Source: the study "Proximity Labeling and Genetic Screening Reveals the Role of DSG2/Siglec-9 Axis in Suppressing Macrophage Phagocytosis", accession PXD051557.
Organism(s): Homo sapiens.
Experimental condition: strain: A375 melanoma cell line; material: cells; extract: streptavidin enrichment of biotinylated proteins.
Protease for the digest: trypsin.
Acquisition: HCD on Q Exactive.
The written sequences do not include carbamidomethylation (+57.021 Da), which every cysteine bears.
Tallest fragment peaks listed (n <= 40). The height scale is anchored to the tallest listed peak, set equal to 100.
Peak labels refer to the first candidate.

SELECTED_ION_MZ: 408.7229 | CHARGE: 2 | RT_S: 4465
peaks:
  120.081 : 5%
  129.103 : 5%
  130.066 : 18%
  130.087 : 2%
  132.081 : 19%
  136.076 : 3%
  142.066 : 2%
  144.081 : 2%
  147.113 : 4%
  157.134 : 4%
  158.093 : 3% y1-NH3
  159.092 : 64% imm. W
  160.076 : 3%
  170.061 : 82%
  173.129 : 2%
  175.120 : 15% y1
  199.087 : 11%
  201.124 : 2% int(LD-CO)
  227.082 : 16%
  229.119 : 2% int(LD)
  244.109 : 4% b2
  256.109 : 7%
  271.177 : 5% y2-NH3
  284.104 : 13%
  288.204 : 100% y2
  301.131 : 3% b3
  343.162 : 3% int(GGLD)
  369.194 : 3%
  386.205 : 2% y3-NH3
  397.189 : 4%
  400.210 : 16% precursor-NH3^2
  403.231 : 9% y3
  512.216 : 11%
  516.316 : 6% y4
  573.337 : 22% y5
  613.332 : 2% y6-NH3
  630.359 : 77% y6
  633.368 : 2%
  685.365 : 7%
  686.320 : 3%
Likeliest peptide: WGGLDLR, 0.99
PTMs: none; Chemical formula: C37H57N11O10; Calculated monoisotopic mass: 815.4290 Da; Precursor error: +2.8 ppm; Intensity explained: 60%; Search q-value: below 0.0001; Organism: Homo sapiens; Neutral mass: 815.431 Da